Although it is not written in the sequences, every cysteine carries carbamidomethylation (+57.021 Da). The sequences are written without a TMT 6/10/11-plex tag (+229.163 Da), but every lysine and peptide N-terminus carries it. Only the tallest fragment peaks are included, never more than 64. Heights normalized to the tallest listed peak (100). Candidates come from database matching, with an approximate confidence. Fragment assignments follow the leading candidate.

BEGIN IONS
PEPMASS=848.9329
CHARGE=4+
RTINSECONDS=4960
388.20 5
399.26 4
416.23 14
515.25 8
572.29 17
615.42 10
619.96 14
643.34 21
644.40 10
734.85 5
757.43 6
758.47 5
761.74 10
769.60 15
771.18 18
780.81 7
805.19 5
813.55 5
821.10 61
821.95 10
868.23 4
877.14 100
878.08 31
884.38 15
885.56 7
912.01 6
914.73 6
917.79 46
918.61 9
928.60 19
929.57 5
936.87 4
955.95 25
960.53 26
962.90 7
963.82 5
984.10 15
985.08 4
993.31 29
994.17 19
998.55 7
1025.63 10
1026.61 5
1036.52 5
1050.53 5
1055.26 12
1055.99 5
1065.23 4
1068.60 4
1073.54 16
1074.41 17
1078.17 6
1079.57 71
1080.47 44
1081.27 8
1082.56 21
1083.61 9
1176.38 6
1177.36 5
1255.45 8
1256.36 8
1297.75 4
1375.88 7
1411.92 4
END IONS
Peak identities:
1025.63,y11
1082.56,y12 +G
619.96,y13 2+ +R
769.60,y16 2+ +P[+15.9949]GE
805.19,y17 2+ +A
877.14,y19 2+ +SG
962.90,y21 2+ +GD
761.74,y22 3+ +K
1375.88,y28 2+
917.79,y28 3+
960.53,y30 3+ +GA
515.25,b3 +GEV
572.29,b4 +G
643.34,b5 +A
813.55,b7 +P[+15.9949]G
884.38,b8 +A
821.10,b14 2+
1078.17,b20 2+
771.18,b21 3+ +R
1073.54,b32 3+
388.20,a2
615.42,a5
416.23,y4 or b2
928.60,b17 2+ or y10
993.31,y31 3+ or b29 3+
644.40,b5 isotope
885.56,b8 isotope
1026.61,y11 isotope
Best candidate: GEVGAP[+15.9949]GAP[+15.9949]GGKGDSGAP[+15.9949]GERGPP[+15.9949]GTAGIP[+15.9949]GAR (0.70); something else (0.30)

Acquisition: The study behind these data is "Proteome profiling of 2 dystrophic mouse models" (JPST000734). Sample source (organism): Mus musculus. Sample details: strain: C57BL/6 background; material: tibialis anterior muscle; health: mixed: healthy and Duchenne muscular dystrophy models; time: 16 weeks of age; multiplexed genotypes: wild type, mdx, mdx52 (3 mice each). Digestion enzyme: trypsin. Fragmentation: CID; instrument: Q Exactive. MS2 resolution: low (0.5 m/z tolerance).